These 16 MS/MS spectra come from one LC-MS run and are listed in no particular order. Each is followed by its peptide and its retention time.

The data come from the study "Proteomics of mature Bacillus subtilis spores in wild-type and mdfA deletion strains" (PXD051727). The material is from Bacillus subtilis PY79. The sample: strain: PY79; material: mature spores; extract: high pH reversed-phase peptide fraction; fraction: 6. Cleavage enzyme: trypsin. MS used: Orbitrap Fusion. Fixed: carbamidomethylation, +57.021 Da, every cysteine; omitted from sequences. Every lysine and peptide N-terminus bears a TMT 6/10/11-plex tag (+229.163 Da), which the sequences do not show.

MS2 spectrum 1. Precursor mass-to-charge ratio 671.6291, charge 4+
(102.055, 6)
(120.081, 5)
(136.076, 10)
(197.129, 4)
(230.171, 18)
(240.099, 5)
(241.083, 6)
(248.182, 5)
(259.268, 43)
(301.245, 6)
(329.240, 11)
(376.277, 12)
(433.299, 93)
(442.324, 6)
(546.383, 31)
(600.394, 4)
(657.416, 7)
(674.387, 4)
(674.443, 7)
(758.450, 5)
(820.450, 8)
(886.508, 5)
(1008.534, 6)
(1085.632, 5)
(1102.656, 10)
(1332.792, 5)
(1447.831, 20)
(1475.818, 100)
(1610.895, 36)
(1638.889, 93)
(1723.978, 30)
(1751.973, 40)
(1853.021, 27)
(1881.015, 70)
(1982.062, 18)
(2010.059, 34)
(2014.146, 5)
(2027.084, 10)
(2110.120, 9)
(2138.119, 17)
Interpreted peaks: {"y(1)": 376.277, "y(2)": 433.299, "y(3)": 546.383, "y(4)": 674.443, "b(1)": 329.240, "b(2)": 442.324, "b(4)": 600.394, "b(9)": 1102.656, "b(12)": 1475.818, "b(13)": 1638.889, "b(14)": 1751.973, "b(15)": 1881.015, "b(16)": 2010.059, "b(17)": 2138.119, "y(4)-NH3": 657.416, "b(9)-NH3": 1085.632, "a(1)": 301.245, "a(12)": 1447.831, "a(13)": 1610.895, "a(14)": 1723.978, "a(15)": 1853.021, "a(16)": 1982.062, "a(17)": 2110.120, "imm E": 102.055, "imm F": 120.081, "imm Y": 136.076, "cleaved tag": 230.171}
Likeliest peptide: VIGTAAGFRPFEYLEEQIGK, very high, 99%
RT (min): 102.3

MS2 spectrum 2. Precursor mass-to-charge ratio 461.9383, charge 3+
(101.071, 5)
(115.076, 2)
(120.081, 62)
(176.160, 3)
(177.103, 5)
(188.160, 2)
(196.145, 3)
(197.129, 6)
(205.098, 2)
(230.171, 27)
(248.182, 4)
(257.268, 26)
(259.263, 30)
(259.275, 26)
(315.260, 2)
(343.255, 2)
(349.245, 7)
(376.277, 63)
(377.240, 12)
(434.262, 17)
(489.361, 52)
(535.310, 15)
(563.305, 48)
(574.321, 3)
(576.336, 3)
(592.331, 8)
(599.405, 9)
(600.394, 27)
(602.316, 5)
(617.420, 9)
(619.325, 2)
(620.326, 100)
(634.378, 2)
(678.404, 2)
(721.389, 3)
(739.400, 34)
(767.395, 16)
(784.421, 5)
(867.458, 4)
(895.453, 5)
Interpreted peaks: {"y(1)": 376.277, "y(2)": 489.361, "y(3)": 617.420, "b(1)": 377.240, "b(2)": 434.262, "b(3)": 563.305, "b(4)": 620.326, "b(5)": 767.395, "b(6)": 895.453, "y(3)-H2O": 599.405, "y(3)-NH3": 600.394, "b(4)-H2O": 602.316, "a(1)": 349.245, "a(3)": 535.310, "a(4)": 592.331, "a(5)": 739.400, "a(6)": 867.458, "int. GF-CO": 177.103, "int. GF": 205.098, "imm Q": 101.071, "imm F": 120.081, "cleaved tag": 230.171}
Likeliest peptide: FGEGFQLK, very high, 99%
RT (min): 68.2

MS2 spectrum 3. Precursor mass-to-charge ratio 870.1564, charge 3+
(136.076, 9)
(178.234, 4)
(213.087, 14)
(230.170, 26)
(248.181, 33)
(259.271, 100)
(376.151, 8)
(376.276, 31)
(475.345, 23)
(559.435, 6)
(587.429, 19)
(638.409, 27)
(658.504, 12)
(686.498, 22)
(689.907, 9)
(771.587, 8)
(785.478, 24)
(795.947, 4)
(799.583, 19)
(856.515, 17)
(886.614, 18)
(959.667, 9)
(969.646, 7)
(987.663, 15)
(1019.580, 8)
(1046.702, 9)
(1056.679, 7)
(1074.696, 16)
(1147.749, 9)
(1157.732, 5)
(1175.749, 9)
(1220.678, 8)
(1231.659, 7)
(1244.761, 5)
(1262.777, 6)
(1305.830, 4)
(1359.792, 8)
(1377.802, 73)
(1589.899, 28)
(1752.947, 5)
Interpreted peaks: {"y(1)": 376.276, "y(2)": 475.345, "y(3)": 638.409, "y(4)": 785.478, "y(5)": 856.515, "y(6)": 1019.580, "y(8)": 1231.659, "b(1)": 587.429, "b(2)": 686.498, "b(3)": 799.583, "b(4)": 886.614, "b(5)": 987.663, "b(6)": 1074.696, "b(7)": 1175.749, "b(8)": 1262.777, "b(9)": 1377.802, "b(12)": 1752.947, "b(5)-H2O": 969.646, "b(6)-H2O": 1056.679, "b(7)-H2O": 1157.732, "b(8)-H2O": 1244.761, "b(9)-H2O": 1359.792, "a(1)": 559.435, "a(2)": 658.504, "a(3)": 771.587, "a(5)": 959.667, "a(6)": 1046.702, "a(7)": 1147.749, "int. DP": 213.087, "int. PDY": 376.151, "imm Y": 136.076, "cleaved tag": 230.170}
Likeliest peptide: KVISTSTSDPDYAFYVK, very high, 99%
RT (min): 66.0

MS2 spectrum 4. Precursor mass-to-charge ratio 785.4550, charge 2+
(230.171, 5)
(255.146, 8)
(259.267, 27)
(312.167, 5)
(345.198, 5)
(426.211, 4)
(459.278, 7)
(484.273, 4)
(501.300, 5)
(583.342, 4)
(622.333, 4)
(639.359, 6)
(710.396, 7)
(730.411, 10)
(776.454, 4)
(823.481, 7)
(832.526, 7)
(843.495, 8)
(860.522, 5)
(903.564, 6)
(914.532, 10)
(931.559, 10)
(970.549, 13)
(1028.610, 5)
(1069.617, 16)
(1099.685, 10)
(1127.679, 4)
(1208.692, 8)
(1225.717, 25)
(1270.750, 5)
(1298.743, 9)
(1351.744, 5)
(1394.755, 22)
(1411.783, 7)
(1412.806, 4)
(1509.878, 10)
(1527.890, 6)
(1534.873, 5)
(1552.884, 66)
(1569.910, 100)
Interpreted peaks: {"y(7)": 639.359, "y(8)": 710.396, "y(9)": 823.481, "y(10)": 970.549, "y(11)": 1069.617, "y(12)": 1225.717, "b(1)": 345.198, "b(2)": 501.300, "b(5)": 860.522, "b(6)": 931.559, "b(7)": 1028.610, "b(8)": 1127.679, "b(11)": 1298.743, "y(2)-NH3": 255.146, "y(3)-NH3": 312.167, "y(5)-NH3": 426.211, "y(7)-NH3": 622.333, "y(12)-NH3": 1208.692, "b(2)-NH3": 484.273, "b(3)-NH3": 583.342, "b(4)-NH3": 730.411, "b(5)-NH3": 843.495, "b(6)-NH3": 914.532, "a(5)": 832.526, "a(6)": 903.564, "a(8)": 1099.685, "a(11)": 1270.750, "precursor-H2O(2+)": 776.454, "precursor": 1569.910, "cleaved tag": 230.171}
Likeliest peptide: DRVFIAPVGGGPR, very high, 99%
RT (min): 46.9

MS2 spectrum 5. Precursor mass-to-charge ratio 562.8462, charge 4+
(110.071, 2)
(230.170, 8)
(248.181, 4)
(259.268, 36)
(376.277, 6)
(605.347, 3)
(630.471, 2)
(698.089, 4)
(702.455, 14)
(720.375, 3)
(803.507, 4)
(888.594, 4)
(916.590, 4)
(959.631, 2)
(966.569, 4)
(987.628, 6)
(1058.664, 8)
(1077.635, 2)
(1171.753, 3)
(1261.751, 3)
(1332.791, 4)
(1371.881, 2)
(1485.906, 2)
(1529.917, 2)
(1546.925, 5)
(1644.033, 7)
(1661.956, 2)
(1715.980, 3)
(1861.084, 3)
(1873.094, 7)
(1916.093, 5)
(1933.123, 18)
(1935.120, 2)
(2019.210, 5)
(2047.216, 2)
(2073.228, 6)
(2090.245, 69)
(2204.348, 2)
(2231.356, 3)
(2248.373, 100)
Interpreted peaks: {"y(1)": 376.277, "y(3)": 605.347, "y(4)": 720.375, "y(5)": 1077.635, "y(7)": 1261.751, "y(8)": 1332.791, "y(10)": 1546.925, "y(11)": 1661.956, "b(2)": 702.455, "b(3)": 803.507, "b(4)": 916.590, "b(5)": 987.628, "b(6)": 1058.664, "b(7)": 1171.753, "b(9)": 1644.033, "b(11)": 1873.094, "a(4)": 888.594, "a(5)": 959.631, "precursor": 2248.373, "cleaved tag": 230.170}
Likeliest peptide: KDTLAAIKDNDK, very high, 99%
RT (min): 51.1

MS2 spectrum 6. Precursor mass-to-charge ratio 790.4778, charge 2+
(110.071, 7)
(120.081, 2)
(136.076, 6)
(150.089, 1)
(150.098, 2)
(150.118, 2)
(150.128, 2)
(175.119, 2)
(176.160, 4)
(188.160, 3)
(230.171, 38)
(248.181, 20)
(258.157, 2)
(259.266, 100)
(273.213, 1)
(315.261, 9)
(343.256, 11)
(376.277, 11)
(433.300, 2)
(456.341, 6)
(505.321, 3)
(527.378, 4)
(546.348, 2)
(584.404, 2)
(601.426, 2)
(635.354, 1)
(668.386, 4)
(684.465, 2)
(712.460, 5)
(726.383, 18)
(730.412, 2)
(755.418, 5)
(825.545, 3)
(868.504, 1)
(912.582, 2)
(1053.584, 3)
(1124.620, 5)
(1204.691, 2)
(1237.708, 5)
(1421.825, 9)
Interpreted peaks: {"y(1)": 376.277, "y(2)": 505.321, "y(3)": 668.386, "y(4)": 755.418, "y(5)": 868.504, "y(7)": 1053.584, "y(8)": 1124.620, "y(9)": 1237.708, "b(1)": 343.256, "b(2)": 456.341, "b(3)": 527.378, "b(4)": 584.404, "b(5)": 712.460, "b(6)": 825.545, "b(7)": 912.582, "b(9)": 1204.691, "a(1)": 315.261, "a(5)": 684.465, "imm Y": 136.076, "cleaved tag": 230.171}
Likeliest peptide: IIAGQLSYEK, very high, 99%
RT (min): 61.3

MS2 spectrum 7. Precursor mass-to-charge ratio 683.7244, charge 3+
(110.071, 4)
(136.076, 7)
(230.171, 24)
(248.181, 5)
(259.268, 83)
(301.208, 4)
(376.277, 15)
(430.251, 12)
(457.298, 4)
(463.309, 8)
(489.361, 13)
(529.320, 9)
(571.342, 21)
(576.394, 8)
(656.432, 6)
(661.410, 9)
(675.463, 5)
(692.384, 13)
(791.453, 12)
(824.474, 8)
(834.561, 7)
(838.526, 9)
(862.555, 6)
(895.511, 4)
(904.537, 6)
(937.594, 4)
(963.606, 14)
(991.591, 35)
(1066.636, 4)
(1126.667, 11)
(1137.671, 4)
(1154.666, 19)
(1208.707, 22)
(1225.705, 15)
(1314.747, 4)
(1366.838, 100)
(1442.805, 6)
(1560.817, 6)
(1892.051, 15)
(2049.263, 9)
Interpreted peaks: {"y(1)": 376.277, "y(2)": 489.361, "y(4)": 661.410, "y(5)": 824.474, "y(6)": 895.511, "b(4)": 862.555, "b(6)": 1154.666, "b(7)": 1225.705, "b(10)": 1560.817, "a(4)": 834.561, "a(6)": 1126.667, "imm Y": 136.076, "cleaved tag": 230.171}
Likeliest peptide: KFGAEYAYGDIK, very high, 99%
Likely interfering peptide: AEVYVLSK/2 at m/z 683.92, with b(2) 430.251, y(2) 463.309, b(3) 529.320, y(3) 576.394, y(4) 675.463, b(4) 692.384, b(5) 791.453, y(5) 838.526, b(6) 904.537, y(6) 937.594, y(7) 1066.636
RT (min): 57.8

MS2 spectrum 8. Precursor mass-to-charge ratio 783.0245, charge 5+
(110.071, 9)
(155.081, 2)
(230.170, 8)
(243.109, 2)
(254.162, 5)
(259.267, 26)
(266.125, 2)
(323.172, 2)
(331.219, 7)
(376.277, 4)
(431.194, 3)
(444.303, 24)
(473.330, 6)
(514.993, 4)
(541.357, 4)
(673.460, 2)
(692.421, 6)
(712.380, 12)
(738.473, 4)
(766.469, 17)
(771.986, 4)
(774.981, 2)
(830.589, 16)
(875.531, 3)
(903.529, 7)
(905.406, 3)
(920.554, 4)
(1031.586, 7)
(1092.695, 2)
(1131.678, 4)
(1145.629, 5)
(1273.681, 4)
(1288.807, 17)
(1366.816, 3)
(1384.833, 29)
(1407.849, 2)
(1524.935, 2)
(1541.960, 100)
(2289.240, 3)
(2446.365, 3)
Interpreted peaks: {"y(1)": 376.277, "y(2)": 473.330, "y(3)": 830.589, "y(7)": 1288.807, "y(9)": 1541.960, "b(1)": 331.219, "b(2)": 444.303, "b(3)": 541.357, "b(5)": 766.469, "b(6)": 903.529, "b(7)": 1031.586, "b(8)": 1145.629, "b(9)": 1273.681, "y(9)-NH3": 1524.935, "y(17)-CH4SO": 2446.365, "a(5)": 738.473, "a(6)": 875.531, "int. PG": 155.081, "int. QN": 243.109, "int. PR": 254.162, "int. QH": 266.125, "int. PPQ": 323.172, "int. PGFE": 431.194, "int. PRPVFD": 712.380, "imm H": 110.071, "cleaved tag": 230.170}
Likeliest peptide: TLPPQHQNQQPGFEYLM[+15.9949]DPRPVFDKPK, very high, 98%
RT (min): 65.2

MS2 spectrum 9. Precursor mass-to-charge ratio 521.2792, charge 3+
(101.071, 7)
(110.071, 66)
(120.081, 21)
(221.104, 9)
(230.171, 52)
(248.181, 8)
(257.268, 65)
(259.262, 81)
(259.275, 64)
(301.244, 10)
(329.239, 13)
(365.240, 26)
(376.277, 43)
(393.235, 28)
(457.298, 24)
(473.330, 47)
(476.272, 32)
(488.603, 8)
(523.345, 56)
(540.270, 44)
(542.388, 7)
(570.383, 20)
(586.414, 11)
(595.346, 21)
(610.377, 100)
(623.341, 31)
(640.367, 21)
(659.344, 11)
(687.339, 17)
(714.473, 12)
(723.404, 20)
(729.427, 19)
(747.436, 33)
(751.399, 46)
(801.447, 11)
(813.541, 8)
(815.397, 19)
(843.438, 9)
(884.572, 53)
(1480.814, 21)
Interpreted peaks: {"y(1)": 376.277, "y(2)": 523.345, "y(3)": 610.377, "y(4)": 747.436, "b(1)": 393.235, "b(2)": 540.270, "b(3)": 687.339, "b(4)": 815.397, "y(4)-H2O": 729.427, "b(2)-CH4SO": 476.272, "b(3)-CH4SO": 623.341, "b(4)-CH4SO": 751.399, "a(1)": 365.240, "a(3)": 659.344, "imm Q": 101.071, "imm H": 110.071, "imm F": 120.081, "cleaved tag": 230.171}
Likeliest peptide: YM[+15.9949]FQHSFK, very high, 99%
RT (min): 46.1

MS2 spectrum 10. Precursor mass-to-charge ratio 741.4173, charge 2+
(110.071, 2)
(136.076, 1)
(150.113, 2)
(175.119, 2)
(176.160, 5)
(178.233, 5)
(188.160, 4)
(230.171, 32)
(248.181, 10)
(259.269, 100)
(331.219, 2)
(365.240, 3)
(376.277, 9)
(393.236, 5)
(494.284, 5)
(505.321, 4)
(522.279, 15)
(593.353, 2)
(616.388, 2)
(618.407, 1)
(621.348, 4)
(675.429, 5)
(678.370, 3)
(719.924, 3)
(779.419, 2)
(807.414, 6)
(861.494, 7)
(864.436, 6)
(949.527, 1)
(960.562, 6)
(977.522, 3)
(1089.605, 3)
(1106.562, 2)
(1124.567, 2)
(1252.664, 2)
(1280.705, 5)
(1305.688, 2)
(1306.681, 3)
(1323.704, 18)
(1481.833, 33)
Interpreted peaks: {"y(1)": 376.277, "y(2)": 505.321, "y(3)": 618.407, "y(4)": 675.429, "y(6)": 861.494, "y(7)": 960.562, "y(8)": 1089.605, "b(1)": 393.236, "b(2)": 522.279, "b(3)": 621.348, "b(4)": 678.370, "b(5)": 807.414, "b(6)": 864.436, "b(7)": 977.522, "b(8)": 1106.562, "a(1)": 365.240, "a(2)": 494.284, "a(3)": 593.353, "a(5)": 779.419, "a(7)": 949.527, "precursor": 1481.833, "imm Y": 136.076, "cleaved tag": 230.171}
Likeliest peptide: YEVGEGIEK, very high, 99%
RT (min): 48.5

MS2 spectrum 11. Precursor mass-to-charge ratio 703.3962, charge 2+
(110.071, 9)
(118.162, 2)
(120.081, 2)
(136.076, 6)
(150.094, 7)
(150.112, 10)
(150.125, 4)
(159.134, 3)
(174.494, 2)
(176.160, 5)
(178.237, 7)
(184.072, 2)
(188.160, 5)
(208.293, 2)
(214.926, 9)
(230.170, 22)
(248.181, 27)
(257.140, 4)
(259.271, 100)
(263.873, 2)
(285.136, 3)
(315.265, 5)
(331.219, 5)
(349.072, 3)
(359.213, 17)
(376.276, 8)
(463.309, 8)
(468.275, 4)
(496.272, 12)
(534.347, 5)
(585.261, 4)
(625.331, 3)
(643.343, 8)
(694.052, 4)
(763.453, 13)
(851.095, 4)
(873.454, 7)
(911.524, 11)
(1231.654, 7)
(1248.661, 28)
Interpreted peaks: {"y(1)": 376.276, "y(2)": 463.309, "y(3)": 534.347, "y(5)": 763.453, "b(1)": 359.213, "b(2)": 496.272, "b(3)": 643.343, "b(3)-H2O": 625.331, "a(1)": 331.219, "a(2)": 468.275, "imm H": 110.071, "imm F": 120.081, "cleaved tag": 230.170}
Likeliest peptide: EHFTQASK, very high, 99%
RT (min): 24.4

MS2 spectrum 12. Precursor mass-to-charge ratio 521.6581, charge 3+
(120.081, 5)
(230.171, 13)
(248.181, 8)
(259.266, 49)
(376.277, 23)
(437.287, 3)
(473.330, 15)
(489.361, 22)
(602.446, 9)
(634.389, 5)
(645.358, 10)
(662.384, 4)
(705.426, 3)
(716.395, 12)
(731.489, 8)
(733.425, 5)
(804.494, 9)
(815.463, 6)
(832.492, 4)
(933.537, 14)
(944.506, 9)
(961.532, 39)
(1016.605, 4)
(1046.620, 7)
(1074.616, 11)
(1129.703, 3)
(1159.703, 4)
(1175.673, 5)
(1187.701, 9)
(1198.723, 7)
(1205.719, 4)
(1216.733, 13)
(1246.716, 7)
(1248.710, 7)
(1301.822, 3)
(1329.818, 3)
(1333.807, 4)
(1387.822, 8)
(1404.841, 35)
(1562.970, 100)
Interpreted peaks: {"y(1)": 376.277, "y(2)": 489.361, "y(3)": 602.446, "y(4)": 731.489, "b(3)": 662.384, "b(4)": 733.425, "b(5)": 832.492, "b(6)": 961.532, "b(7)": 1074.616, "b(8)": 1187.701, "b(3)-NH3": 645.358, "b(4)-NH3": 716.395, "b(5)-NH3": 815.463, "b(6)-NH3": 944.506, "a(3)": 634.389, "a(4)": 705.426, "a(5)": 804.494, "a(6)": 933.537, "a(7)": 1046.620, "a(8)": 1159.703, "precursor": 1562.970, "imm F": 120.081, "cleaved tag": 230.171}
Likeliest peptide: FREAVEILK, very high, 99%
RT (min): 64.7

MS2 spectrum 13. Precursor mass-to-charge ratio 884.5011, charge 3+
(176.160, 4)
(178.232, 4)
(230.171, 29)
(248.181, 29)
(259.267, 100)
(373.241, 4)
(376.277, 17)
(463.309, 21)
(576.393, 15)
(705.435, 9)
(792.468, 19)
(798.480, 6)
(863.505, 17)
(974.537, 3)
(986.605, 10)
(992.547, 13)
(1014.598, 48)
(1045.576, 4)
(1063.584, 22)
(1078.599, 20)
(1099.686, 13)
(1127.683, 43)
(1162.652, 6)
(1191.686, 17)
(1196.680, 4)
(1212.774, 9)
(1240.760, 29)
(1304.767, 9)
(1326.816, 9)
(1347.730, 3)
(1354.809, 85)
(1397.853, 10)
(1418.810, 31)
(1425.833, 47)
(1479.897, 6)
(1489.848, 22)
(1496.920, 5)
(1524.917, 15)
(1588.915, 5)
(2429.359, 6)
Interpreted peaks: {"y(1)": 376.277, "y(2)": 463.309, "y(3)": 576.393, "y(4)": 705.435, "y(5)": 792.468, "y(6)": 863.505, "y(7)": 992.547, "y(8)": 1063.584, "y(9)": 1162.652, "y(11)": 1347.730, "b(5)": 1078.599, "b(6)": 1191.686, "b(7)": 1304.767, "b(8)": 1418.810, "b(9)": 1489.848, "b(10)": 1588.915, "y(7)-H2O": 974.537, "y(8)-H2O": 1045.576, "b(5)-CH4SO": 1014.598, "b(6)-CH4SO": 1127.683, "b(8)-CH4SO": 1354.809, "b(10)-CH4SO": 1524.917, "cleaved tag": 230.171}
Likeliest peptide: M[+15.9949]NKTELINAVAEASELSK, very high, 99%
RT (min): 80.2

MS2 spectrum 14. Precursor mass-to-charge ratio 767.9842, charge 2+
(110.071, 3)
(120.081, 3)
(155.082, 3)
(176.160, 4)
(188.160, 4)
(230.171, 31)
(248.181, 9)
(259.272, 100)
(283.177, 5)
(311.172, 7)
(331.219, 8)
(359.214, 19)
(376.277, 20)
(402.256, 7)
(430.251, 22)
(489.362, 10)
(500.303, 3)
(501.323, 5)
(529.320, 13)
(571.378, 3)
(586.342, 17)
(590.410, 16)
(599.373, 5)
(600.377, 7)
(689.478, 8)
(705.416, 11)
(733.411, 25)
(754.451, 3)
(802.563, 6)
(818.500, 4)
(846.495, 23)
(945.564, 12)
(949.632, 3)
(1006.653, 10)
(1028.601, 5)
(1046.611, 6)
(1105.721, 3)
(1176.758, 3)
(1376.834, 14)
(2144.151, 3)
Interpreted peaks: {"y(1)": 376.277, "y(2)": 489.362, "y(3)": 590.410, "y(4)": 689.478, "y(5)": 802.563, "y(6)": 949.632, "y(7)": 1006.653, "y(8)": 1105.721, "y(9)": 1176.758, "b(1)": 359.214, "b(2)": 430.251, "b(3)": 529.320, "b(4)": 586.342, "b(5)": 733.411, "b(6)": 846.495, "b(7)": 945.564, "b(8)": 1046.611, "b(8)-H2O": 1028.601, "a(1)": 331.219, "a(2)": 402.256, "a(3)": 501.323, "a(5)": 705.416, "a(6)": 818.500, "imm F": 120.081, "cleaved tag": 230.171}
Likeliest peptide: EAVGFLVTIK, very high, 99%
RT (min): 83.7

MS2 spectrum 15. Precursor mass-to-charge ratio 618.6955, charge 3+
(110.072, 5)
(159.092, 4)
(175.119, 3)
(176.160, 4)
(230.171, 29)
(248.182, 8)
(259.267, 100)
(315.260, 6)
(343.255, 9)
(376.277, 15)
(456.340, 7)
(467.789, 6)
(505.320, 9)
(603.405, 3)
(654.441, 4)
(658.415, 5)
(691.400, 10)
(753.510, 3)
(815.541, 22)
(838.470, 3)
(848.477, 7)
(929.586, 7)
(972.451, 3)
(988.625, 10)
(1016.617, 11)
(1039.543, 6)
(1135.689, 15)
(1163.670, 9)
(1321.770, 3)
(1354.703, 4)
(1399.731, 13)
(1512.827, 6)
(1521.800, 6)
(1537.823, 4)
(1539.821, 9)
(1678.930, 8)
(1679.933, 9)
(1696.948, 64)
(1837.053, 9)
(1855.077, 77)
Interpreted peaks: {"y(1)": 376.277, "y(2)": 505.320, "y(3)": 691.400, "y(4)": 838.470, "y(6)": 1039.543, "b(1)": 343.255, "b(3)": 815.541, "b(4)": 929.586, "b(5)": 1016.617, "a(1)": 315.260, "a(5)": 988.625, "imm W": 159.092, "cleaved tag": 230.171}
Likeliest peptide: LKDNSFWEK, very high, 99%
RT (min): 61.1

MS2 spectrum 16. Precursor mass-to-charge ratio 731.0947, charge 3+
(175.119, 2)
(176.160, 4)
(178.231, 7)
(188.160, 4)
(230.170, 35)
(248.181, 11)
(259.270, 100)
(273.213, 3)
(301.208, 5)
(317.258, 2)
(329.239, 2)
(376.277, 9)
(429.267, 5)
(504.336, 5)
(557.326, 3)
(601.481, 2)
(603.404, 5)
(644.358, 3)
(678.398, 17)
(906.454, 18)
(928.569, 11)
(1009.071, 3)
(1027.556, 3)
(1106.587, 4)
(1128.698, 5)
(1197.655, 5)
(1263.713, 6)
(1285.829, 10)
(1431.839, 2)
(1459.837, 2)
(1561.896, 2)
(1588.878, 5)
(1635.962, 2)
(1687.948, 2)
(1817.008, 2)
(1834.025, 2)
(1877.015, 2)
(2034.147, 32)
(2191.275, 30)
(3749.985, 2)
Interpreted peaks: {"y(1)": 376.277, "y(2)": 504.336, "y(3)": 603.404, "y(6)": 928.569, "y(7)": 1285.829, "b(1)": 301.208, "b(2)": 429.267, "b(3)": 557.326, "b(4)": 644.358, "b(6)": 906.454, "b(7)": 1263.713, "b(9)": 1459.837, "b(10)": 1588.878, "b(11)": 1687.948, "a(1)": 273.213, "a(9)": 1431.839, "precursor": 2191.275, "cleaved tag": 230.170}
Likeliest peptide: AQQSFDKPVEVQK, very high, 99%
RT (min): 47.5